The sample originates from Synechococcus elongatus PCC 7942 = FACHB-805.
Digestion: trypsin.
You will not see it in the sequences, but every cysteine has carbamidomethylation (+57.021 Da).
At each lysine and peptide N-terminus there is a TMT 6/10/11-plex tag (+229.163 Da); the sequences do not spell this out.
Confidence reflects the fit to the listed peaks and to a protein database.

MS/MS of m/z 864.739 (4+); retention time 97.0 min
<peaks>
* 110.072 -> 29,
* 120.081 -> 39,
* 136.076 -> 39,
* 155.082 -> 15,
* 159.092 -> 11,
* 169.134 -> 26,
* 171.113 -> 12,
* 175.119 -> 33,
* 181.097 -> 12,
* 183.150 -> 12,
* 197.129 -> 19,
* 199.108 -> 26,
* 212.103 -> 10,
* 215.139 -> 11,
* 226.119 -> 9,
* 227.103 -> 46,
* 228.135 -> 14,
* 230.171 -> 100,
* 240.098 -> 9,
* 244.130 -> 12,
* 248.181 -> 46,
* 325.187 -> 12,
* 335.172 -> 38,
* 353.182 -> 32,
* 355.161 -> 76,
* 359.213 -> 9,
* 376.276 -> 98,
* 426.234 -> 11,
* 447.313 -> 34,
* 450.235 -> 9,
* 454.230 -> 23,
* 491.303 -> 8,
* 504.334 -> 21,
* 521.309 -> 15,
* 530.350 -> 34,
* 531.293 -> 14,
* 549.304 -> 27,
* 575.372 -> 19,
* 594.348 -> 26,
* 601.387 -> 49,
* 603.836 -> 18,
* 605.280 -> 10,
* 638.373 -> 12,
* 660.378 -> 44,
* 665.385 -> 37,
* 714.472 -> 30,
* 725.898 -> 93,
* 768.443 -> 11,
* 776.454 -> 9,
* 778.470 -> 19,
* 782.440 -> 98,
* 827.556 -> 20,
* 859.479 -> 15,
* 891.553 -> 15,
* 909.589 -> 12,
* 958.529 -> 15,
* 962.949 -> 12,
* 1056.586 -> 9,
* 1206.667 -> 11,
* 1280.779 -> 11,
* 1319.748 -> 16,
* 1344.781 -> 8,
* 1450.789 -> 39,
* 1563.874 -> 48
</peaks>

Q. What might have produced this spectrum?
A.
#1 MEDKLMLMIPGPTPVPEQVLLAM[Oxidation]AK, confident, 99%

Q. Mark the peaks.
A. cleaved tag 230.17; internal PGPT 353.18; internal PEQ 355.16; y1 376.28; y2 447.31; internal PGPTP 450.24; internal VPEQ 454.23; y3-CH4SO 530.35; internal PGPTPV 549.30; y3 594.35; y4-CH4SO 601.39; b6^2+ 603.84; b3 605.28; b7^2+ 660.38; y4 665.39; y5-CH4SO 714.47; b8^2+ 725.90; y5 778.47; b9^2+ 782.44; y6-CH4SO 827.56; b11^2+ 859.48; y6 891.55; b13^2+ 958.53; b15^2+ 1056.59; b6 1206.67; y10-CH4SO 1280.78; b7 1319.75; y10 1344.78; b8 1450.79; b9 1563.87

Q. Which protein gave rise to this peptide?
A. Serine--glyoxylate transaminase (Synpcc7942_0191, Q31RU6), residues 1 to 25.

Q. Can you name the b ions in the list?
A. b3, b6, b7, b8, b9, b11, b13 and b15.

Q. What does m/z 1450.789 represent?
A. m/z 1450.789 corresponds to b8, i.e. the first 8 residues (MEDKLMLM), charge 1+.

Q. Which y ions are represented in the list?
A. y1, y2, y3, y4, y5, y6 and y10.